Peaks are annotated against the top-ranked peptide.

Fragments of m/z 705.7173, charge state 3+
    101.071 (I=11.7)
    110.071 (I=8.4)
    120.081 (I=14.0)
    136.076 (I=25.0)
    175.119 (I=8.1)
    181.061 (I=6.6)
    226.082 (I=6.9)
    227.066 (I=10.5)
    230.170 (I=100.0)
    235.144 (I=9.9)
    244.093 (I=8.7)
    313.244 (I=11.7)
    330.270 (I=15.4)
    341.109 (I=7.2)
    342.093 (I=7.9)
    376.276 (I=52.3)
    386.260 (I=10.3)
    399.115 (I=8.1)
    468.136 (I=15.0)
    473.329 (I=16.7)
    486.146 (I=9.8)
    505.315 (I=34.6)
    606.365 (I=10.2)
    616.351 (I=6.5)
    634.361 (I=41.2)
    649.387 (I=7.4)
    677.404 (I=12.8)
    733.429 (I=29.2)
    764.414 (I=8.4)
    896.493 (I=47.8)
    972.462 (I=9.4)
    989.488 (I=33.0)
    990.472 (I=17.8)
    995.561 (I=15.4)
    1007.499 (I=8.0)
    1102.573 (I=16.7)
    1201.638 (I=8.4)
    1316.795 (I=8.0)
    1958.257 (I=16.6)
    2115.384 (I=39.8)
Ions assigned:
376.276	y1
505.315	y2
634.361	y3
733.429	y4
896.493	y5
995.561	y6
244.093	b2
1007.499	b7
616.351	y3-18
226.082	b2-18
227.066	b2-17
341.109	b3-18
342.093	b3-17
399.115	b4-17
486.146	b5-17
989.488	b7-18
990.472	b7-17
1102.573	b8-18
1201.638	b9-18
101.071	a1
649.387	internal GSFK(tmt)
120.081	imm. F
136.076	imm. Y
230.170	tag ion
Putative peptide: QDDGSFK(tmt)IVYVEEK(tmt) (confident, 99%)
Molecular formula: C90[13C]8H153N19[15N]2O30
Calculated monoisotopic mass: 2114.1301 Da
Precursor mass error: -0.0 ppm
Bond coverage: 8 of 13
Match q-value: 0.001
Protein match: Protein-glutamine gamma-glutamyltransferase K (TGM1, P22735)
Location: 508-521
Species: Homo sapiens
Precursor neutral mass: 2114.130 Da

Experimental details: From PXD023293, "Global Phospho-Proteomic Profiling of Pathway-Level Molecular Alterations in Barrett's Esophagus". The sample was obtained from Homo sapiens. The sample: material: esophageal biopsy; multiplexed: Barrett's esophagus, paired adjacent normal and non-Barrett's control biopsies. Digestion of the proteins employed trypsin. The experiment used Q Exactive HF-X as its mass spectrometer. Charge deconvolution was applied to those fragments whose charge was readable.